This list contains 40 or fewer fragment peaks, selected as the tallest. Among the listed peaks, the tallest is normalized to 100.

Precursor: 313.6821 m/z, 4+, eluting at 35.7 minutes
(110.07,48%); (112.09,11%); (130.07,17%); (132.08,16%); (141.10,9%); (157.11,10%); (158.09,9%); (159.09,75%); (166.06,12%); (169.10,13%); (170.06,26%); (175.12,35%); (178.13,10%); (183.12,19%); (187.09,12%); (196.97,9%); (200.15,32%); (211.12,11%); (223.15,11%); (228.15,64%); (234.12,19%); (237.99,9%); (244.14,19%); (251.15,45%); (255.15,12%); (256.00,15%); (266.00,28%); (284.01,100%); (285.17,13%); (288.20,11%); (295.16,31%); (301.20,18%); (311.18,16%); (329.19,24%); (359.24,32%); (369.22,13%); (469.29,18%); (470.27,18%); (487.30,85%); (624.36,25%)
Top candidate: RATWLHQALR [confident, 99%]
Elemental formula: C56H90N20O13; Calculated mass: 1250.6996 Da; Mass error: -0.3 ppm; Protein match: C-terminal-binding protein 1 (CTBP1, Q13363); Protein positions: 142-151; Species: Homo sapiens; Observed mass: 1250.699 Da
Labelled peaks: 175.12 y1; 288.20 y2; 359.24 y3; 487.30 y4; 624.36 y5; 369.22 y6²⁺; 228.15 b2; 329.19 b3; 157.11 y1-H2O; 158.09 y1-NH3; 469.29 y4-H2O; 470.27 y4-NH3; 211.12 b2-NH3; 311.18 b3-H2O; 200.15 a2; 301.20 a3; 223.15 internal LH-CO; 251.15 internal LH; 110.07 imm. H; 112.09 imm. R-NH3; 159.09 imm. W

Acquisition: Species: Homo sapiens. Protease used: trypsin. Frag. method: HCD.